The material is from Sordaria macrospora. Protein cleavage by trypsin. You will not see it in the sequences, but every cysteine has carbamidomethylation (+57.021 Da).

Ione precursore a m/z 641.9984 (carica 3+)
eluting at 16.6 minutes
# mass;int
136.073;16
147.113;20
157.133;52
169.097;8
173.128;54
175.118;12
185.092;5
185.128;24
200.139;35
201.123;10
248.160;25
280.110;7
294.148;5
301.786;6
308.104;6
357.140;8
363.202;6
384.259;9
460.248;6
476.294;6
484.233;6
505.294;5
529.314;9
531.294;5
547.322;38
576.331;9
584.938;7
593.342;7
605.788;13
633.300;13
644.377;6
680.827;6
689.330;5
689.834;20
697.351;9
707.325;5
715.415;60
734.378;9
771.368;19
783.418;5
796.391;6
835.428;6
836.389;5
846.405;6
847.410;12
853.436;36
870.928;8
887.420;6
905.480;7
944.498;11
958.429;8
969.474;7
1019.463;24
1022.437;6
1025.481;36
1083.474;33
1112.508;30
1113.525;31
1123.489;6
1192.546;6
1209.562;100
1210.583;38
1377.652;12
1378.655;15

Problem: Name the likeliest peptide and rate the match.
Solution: ALAKYPAPSGDGGYAKETK
Confidence in the match: near certain

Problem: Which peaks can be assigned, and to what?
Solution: immonium Y 136.073, y1 147.113, a2 157.133, int(PA) 169.097, int(PS) 185.092, b2 185.128, int(AK) 200.139, y2 248.160, int(PSGD) 357.140, int(AKY) 363.202, b4 384.259, y4 505.294, b5-H2O 529.314, b5 547.322, y5 576.331, b6 644.377, y14-NH3++ 680.827, y14++ 689.330, b7 715.415, y8-H2O 835.428, y8 853.436, y10 1025.481, y11 1112.508, y12-NH3 1192.546, y12 1209.562, y14 1377.652, y14 M+1 1378.655